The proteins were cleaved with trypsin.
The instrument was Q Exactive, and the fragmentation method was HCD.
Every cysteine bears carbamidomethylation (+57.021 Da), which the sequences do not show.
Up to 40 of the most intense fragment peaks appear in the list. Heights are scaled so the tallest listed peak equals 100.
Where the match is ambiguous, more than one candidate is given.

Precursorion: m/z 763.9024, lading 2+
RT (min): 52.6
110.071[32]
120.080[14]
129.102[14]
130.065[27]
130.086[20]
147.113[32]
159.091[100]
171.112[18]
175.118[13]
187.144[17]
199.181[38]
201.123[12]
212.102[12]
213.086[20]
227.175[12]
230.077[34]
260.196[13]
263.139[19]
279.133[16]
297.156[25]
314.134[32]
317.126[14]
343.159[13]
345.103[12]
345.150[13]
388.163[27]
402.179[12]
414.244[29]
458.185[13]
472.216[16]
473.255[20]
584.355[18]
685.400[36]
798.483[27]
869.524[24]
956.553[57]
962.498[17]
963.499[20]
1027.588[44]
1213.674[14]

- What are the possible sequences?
  1) TPDWASAITGIPAAR | 0.99

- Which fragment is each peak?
  immonium W 159.091; y10 956.553; y11 1027.588; y7 685.400; b3 314.134; y4 414.244; y8 798.483; y9 869.524; internal PD 213.086; y6 584.355; a2 171.112; y12 1213.674; y1 175.118

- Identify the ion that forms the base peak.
  Peak at m/z 159.091, assigned immonium W: the immonium ion of tryptophan.

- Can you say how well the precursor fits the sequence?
  Calculated m/z: 763.9017; error: +0.9 ppm.

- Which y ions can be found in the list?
  y1, y4, y6, y7, y8, y9, y10, y11 and y12.

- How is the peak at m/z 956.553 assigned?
  The peak at m/z 956.553 comes from y10, that is, the last 10 residues (SAITGIPAAR), charge 1+.